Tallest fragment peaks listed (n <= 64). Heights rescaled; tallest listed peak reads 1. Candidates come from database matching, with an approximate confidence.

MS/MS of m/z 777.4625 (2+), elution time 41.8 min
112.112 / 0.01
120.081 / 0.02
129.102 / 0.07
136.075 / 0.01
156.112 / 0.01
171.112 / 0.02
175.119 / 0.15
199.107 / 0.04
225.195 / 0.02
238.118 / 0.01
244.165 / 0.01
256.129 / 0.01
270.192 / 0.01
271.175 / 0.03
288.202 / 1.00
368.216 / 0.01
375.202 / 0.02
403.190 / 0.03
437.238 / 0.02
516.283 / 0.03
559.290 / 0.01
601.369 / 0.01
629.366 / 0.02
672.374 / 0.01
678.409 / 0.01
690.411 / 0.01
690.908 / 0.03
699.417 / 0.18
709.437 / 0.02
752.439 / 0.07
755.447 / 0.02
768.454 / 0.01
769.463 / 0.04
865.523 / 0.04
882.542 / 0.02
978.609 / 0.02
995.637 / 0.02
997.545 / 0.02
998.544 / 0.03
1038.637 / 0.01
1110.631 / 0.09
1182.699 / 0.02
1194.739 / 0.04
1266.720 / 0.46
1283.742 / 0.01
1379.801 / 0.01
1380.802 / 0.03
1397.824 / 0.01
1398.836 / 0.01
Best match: GVPTGFILPIRDIR (fairly high, 90%)
Chemical formula: C72H120N20O18
Calculated mass: 1552.9089 Da
Precursor error: +1.0 ppm
Share of listed intensity explained: 86%
Bonds covered: 6 of 13
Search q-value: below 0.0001
Protein match: C-1-tetrahydrofolate synthase, cytoplasmic (MTHFD1, P11586)
Organism: Homo sapiens
Neutral mass: 1552.910 Da
Assigned peaks: imm. F at 120.081; a2 at 129.102; int PT-CO at 171.112; y1 at 175.119; int PT at 199.107; int PTG-H2O at 238.118; int PTG at 256.129; y2-H2O at 270.192; y2-NH3 at 271.175; y2 at 288.202; int PTGFI at 516.283; b6 at 559.290; int PTGFIL at 629.366; b7 at 672.374; b13++ at 690.411; y12-NH3++ at 690.908; y12++ at 699.417; y6-NH3 at 752.439; parent-H2O++ at 768.454; y6 at 769.463; y7-NH3 at 865.523; y7 at 882.542; y8-NH3 at 978.609; y8 at 995.637; y10-NH3 at 1182.699; b12 at 1266.720; y11-NH3 at 1283.742; b13 at 1379.801; y12-NH3 at 1380.802; y12 at 1397.824; y12 isotope at 1398.836

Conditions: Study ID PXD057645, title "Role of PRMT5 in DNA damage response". The sample was prepared from Homo sapiens. Recorded for this sample: treatment: untreated. Digestion enzyme: trypsin. MS/MS on Orbitrap Exploris 240, fragmentation by HCD.